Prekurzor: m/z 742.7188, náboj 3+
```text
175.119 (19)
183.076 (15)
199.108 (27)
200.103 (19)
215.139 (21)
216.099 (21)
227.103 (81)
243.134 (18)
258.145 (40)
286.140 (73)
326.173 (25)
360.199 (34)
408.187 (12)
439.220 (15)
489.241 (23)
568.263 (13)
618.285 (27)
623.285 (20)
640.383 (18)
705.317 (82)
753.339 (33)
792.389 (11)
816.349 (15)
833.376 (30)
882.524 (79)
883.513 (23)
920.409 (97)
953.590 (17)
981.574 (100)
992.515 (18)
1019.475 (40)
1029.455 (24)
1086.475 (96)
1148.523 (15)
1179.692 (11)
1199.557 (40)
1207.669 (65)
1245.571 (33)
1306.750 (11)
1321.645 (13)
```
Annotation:
ion	m/z
y1	175.119
y3	360.199
y4	489.241
y5	618.285
y6	705.317
y7	833.376
y8	920.409
y9	1019.475
y10	1148.523
y11	1245.571
y11^2	623.285
y17^2	992.515
b2	243.134
b5	640.383
b8	981.574
b10	1207.669
b11	1306.750
y7-NH3	816.349
y7-H2O^2	408.187
a2	215.139
internal PE-CO	199.108
internal SQ	216.099
internal PE	227.103
internal EVP	326.173
Call: LEQIRIEVPEVSQSEEGQR [near certain]
PTMs: none; Elemental formula: C93H156N28O35; Calculated monoisotopic mass: 2225.1288 Da; Explained intensity: 62%; Bond coverage: 12 of 18; Protein: Paralyzed arrest at two-fold protein 6 (pat-6, O16785); Taxon: Caenorhabditis elegans; Residues the ladder does not order: L1-E2, Q3-R5, I6-V8, G17-Q18

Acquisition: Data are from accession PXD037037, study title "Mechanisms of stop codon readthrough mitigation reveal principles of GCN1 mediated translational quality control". The study's record names Caenorhabditis elegans and Homo sapiens. Proteolysis was carried out with trypsin. Which instrument and fragmentation? Q Exactive HF and HCD.